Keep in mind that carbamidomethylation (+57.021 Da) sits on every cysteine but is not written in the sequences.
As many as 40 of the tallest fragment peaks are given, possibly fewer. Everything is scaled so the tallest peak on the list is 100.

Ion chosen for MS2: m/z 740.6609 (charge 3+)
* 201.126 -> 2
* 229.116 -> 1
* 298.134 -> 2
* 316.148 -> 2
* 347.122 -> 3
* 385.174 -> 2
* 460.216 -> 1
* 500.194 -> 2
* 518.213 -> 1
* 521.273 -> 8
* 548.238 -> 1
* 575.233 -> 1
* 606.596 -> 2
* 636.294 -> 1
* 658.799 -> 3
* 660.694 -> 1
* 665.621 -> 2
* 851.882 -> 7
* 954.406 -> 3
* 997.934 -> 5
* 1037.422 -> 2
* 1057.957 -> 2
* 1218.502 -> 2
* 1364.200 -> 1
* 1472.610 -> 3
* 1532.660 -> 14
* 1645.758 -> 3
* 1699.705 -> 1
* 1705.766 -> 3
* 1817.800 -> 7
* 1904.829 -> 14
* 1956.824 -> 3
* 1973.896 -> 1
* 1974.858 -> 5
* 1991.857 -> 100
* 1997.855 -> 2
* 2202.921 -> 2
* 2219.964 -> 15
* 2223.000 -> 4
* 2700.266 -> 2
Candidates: {"DISSDGISEVHCHFDPYNK": "confident"}
Chemical formula: C95H138N26O34S | Calculated mass: 2218.9589 Da | Explained intensity: 83% | Bonds covered: 10 of 18 | From protein: Membrane fusion protein, cobalt-zinc-cadmium efflux system (SAMN05444388_1254, A0A1M6Y228) | Order taken from the database: D1-I2, S8-E9, V10-F14, P16-N18
Matched peaks:
* 201.126 = a2
* 229.116 = b2
* 298.134 = b3-H2O
* 316.148 = b3
* 347.122 = int(SSDG)
* 385.174 = b4-H2O
* 500.194 = b5-H2O
* 518.213 = b5
* 521.273 = y4
* 575.233 = b6
* 636.294 = y5
* 658.799 = y10²⁺
* 851.882 = y14²⁺
* 1037.422 = b18²⁺
* 1532.660 = y12
* 1645.758 = y13
* 1699.705 = b15
* 1817.800 = y15
* 1904.829 = y16
* 1974.858 = y17-NH3
* 1991.857 = y17
* 2219.964 = p

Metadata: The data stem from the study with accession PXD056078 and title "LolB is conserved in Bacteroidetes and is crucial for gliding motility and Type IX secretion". Organism of origin: Flavobacterium johnsoniae. The proteins had been digested by trypsin. MS instrument: timsTOF Pro.